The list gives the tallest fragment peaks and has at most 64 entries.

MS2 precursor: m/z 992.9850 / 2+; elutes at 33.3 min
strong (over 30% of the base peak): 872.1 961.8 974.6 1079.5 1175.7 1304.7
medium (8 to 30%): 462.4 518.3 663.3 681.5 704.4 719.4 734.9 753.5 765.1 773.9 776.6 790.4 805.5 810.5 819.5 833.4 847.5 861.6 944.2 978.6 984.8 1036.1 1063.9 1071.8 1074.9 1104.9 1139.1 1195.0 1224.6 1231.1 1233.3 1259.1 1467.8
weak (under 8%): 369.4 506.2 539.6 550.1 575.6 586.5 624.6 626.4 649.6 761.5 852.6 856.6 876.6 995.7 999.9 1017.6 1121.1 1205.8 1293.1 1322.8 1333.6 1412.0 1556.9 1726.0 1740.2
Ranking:
  LEM(+15.99)QYETLQEELMALK, 0.99
Mods: oxidation on M3; Elemental formula: C86H141N19O30S2; Calculated monoisotopic mass: 1983.9533 Da; Explained intensity: 36%; Bond coverage: 10 of 15; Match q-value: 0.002; From protein: Keratin, type I cytoskeletal 9 (KRT9, P35527); Residues: 274-289; Protein's organism: Homo sapiens; Precursor neutral mass: 1983.955 Da; Residues whose order the peaks leave open: L1-E2, M3-Q4, M13-K16
Ions assigned:
y4 462.4
y5 575.6
y6 704.4
y7 833.4
y8 961.8
y9 1074.9
y10 1175.7
y11 1304.7
y12 1467.8
y14^2 872.1
b4 518.3
b5 681.5
b6 810.5
b5-H2O 663.3

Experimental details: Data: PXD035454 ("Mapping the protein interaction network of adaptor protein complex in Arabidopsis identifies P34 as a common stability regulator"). Source organism: Arabidopsis thaliana. Proteolytic enzyme: trypsin. Fragment m/z values are accurate only to about 0.5.